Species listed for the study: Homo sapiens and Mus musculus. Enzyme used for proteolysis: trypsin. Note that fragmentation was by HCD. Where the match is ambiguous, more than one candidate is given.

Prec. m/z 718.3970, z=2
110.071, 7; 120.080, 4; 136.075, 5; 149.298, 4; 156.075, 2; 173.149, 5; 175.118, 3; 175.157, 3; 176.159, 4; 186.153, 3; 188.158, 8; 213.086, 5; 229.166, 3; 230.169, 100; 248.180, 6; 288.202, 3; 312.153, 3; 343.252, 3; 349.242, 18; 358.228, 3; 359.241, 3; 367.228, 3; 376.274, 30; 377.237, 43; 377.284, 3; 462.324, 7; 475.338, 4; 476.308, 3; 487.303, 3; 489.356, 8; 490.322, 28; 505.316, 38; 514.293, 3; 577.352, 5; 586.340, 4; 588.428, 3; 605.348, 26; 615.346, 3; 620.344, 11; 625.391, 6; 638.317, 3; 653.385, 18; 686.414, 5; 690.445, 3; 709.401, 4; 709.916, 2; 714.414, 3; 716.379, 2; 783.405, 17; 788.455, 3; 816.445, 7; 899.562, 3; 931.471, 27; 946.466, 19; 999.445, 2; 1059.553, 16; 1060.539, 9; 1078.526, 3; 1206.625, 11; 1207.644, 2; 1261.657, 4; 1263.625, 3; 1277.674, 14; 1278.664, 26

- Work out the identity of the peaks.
  376.274: y1 +K[TMT6plex]
505.316: y2 +E
620.344: y3 +D
783.405: y4 +Y
946.466: y5 +Y
1059.553: y6 +L
377.237: b1 +[TMT6plex]-F
490.322: b2 +L
653.385: b3 +Y
816.445: b4 +Y
931.471: b5 +D
487.303: y2-H2O
349.242: a1
462.324: a2
625.391: a3
788.455: a4
120.080: immonium F
136.075: immonium Y
230.169: whole tag

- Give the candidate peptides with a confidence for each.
  [TMT6plex]-FLYYDEK[TMT6plex] [0.99]

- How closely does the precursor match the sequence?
  theoretical_mz=718.3973; error=-0.4 ppm.

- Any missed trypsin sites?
  No, none.

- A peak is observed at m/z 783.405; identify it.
  Ion y4 is the peak at m/z 783.405: the last 4 residues (YDEK), charge 1+.

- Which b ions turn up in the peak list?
  b1, b2, b3, b4 and b5.